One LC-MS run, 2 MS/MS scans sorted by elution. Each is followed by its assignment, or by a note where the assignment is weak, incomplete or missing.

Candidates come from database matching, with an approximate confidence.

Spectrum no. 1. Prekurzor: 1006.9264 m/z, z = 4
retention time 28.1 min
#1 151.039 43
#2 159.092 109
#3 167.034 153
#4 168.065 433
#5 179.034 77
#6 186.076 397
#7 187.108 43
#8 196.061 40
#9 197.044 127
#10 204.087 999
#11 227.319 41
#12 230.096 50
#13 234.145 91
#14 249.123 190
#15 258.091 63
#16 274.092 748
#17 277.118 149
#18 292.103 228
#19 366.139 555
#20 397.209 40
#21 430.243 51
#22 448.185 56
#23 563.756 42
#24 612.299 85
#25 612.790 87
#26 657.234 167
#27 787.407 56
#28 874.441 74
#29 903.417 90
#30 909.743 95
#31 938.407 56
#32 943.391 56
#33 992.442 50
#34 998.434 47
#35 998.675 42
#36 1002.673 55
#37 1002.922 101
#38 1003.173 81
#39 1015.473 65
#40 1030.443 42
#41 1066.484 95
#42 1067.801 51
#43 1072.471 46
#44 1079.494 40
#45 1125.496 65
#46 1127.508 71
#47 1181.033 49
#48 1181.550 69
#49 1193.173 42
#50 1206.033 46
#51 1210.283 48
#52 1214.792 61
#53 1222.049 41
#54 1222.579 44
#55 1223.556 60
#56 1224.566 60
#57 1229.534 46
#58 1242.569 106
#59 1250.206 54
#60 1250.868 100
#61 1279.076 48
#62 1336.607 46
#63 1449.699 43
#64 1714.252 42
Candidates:
1. FEGNC[Carbamidomethyl]AEQDGSGWWM[Oxidation]NKC[Carbamidomethyl]HAGHLNGVYYQGGTYSK, probability 90%
Peak assignments:
234.145  y2 +SK
397.209  y3 +Y
612.299  y6 +GGT
903.417  y8 +YQ
1066.484  y9 +Y
1222.579  y11 +GV
1336.607  y12 +N
1449.699  y13 +L
1127.508  y20²⁺
1030.443  y27³⁺
1193.173  y31³⁺
1250.206  y33³⁺ +GN
277.118  b2 +FE
448.185  b4 +GN
249.123  a2
1002.673  p-NH3⁴⁺
159.092  imm. W
1002.922  p-NH3⁴⁺ isotope
1003.173  p-NH3⁴⁺ 2nd isotope

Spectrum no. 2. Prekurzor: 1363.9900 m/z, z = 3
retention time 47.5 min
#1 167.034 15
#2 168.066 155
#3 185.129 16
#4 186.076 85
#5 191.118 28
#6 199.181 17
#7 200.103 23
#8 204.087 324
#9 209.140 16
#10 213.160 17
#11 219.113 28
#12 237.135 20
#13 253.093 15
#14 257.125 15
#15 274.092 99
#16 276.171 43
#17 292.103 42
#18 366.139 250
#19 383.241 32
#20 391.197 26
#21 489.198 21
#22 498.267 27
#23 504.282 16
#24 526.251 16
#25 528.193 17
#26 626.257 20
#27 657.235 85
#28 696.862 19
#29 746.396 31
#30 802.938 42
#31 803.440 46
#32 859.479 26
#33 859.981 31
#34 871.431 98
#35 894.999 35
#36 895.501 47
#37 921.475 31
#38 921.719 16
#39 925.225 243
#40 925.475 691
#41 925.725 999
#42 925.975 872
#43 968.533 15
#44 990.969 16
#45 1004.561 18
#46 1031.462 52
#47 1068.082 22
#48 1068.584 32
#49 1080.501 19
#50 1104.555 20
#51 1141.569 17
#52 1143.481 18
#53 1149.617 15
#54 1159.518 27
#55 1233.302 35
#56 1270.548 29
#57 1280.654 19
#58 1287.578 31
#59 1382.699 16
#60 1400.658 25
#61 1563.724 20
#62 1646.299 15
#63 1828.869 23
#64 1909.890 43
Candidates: none found

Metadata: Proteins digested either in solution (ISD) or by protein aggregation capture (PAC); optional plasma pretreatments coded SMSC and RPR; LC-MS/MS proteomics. Conditions of this sample: material: plasma. The proteins underwent trypsin digestion. How were the ions fragmented? By HCD.